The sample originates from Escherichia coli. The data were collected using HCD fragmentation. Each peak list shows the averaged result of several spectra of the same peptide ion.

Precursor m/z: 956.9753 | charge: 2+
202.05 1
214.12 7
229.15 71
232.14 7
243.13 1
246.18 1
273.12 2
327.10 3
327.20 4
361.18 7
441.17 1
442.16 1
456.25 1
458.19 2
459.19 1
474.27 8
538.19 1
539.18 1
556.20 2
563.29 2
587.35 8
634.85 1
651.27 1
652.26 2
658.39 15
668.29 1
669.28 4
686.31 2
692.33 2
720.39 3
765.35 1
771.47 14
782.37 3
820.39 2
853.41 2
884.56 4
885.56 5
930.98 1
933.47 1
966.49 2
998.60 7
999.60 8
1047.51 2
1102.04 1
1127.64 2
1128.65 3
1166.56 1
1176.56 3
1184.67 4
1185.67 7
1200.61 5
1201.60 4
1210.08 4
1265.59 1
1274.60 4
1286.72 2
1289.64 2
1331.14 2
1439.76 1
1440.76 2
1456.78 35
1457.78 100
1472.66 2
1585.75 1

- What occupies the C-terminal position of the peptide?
  K, that is, lysine.

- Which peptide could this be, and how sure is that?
  * E(-18.01)RDQLLENLQEGMEVK (prob. 99%)

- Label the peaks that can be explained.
  y2-NH3+ at 229.15 | y2+ at 246.18 | y5+ at 563.29 | y6+ at 692.33 | y7+ at 820.39 | y8+ at 933.47 | y9+ at 1047.51 | y10+ at 1176.56 | y11+ at 1289.64